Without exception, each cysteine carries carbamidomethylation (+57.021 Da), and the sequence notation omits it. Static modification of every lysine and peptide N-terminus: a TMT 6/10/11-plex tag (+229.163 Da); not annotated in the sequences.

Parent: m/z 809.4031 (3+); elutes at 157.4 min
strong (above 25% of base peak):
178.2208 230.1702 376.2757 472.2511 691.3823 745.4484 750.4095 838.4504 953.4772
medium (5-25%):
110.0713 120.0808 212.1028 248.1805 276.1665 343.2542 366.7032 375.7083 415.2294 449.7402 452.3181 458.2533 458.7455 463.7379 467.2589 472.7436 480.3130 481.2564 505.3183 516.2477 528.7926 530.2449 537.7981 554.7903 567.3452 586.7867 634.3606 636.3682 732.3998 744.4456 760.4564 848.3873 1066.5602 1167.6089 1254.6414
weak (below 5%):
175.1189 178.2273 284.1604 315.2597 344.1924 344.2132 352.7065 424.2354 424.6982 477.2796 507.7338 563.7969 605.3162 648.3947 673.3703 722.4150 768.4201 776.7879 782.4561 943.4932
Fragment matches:
110.0713	immonium H
120.0808	immonium F
212.1028	internal NP
230.1702	cleaved tag
315.2597	a_1
343.2542	b_1
375.7083	b_5-98^2+
376.2757	y_1
424.2354	b_6-98^2+
424.6982	b_5^2+
452.3181	a_2
480.3130	b_2
481.2564	b_7-98^2+
505.3183	y_2
530.2449	b_7^2+
537.7981	b_8-98^2+
567.3452	b_3
586.7867	b_8^2+
634.3606	y_3
636.3682	b_4-98
673.3703	y_4-18
691.3823	y_4
750.4095	b_5-98
838.4504	y_5
848.3873	b_5
953.4772	y_6
1066.5602	y_7
1167.6089	y_8
1254.6414	y_9
Rank 1: LHSS(+79.97)NPNLSTLDFGEEK
Assignment confidence: 0.95
Chemical formula: C97[13C]8H167N24[15N]2O37P
Cleavages seen: 14 of 16
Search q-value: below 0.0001
Observed mass: 2425.187 Da

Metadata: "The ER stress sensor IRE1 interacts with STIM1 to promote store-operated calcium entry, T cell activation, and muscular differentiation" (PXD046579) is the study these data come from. Organism(s): Mus musculus. Sample details: strain: mouse embryonic fibroblasts; material: cells; medium: 25 mM glucose medium; extract: Fe-NTA phosphopeptide enrichment; mixed genotypes: IRE1 knockout and IRE1 knockout with IRE1-HA re-expression. Enzyme used for proteolysis: trypsin. MS/MS on Orbitrap Fusion Lumos, fragmentation by HCD.